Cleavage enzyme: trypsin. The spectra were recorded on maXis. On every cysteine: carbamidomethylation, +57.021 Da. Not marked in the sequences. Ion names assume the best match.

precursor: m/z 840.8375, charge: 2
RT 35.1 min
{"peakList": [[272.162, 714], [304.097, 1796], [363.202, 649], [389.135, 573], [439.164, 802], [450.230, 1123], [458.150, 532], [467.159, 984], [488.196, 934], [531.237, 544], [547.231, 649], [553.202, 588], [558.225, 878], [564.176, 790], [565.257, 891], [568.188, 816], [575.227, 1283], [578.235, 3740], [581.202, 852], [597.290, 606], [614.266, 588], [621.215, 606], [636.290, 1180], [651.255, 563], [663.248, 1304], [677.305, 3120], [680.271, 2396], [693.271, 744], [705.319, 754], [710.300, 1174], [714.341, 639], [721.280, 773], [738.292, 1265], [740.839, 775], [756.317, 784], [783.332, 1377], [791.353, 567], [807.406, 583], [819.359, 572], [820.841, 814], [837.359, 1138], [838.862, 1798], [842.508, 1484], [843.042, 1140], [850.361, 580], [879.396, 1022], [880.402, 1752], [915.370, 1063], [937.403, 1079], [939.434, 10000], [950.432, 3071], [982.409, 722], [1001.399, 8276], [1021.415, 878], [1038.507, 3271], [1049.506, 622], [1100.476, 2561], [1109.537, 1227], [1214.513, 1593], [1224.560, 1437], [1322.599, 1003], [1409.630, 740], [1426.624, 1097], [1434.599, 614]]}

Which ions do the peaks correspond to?
ion	m/z
b3	304.097
y3	363.202
a4	439.164
y4	450.230
b4	467.159
b5-NH3	564.176
y5	565.257
b5	581.202
y6	636.290
b6-NH3	663.248
b6	680.271
y7	783.332
y9-CH4SO	937.403
y9	1001.399
y10	1100.476
y11	1214.513
y13	1434.599

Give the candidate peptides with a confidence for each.
DMGYNVSMM[+15.9949]ADSTSR [0.95]

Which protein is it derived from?
V-type proton ATPase catalytic subunit A (VHA-A, O23654), residues 342 to 356; number of other genes with the same peptide: 1.

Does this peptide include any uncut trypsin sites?
None present.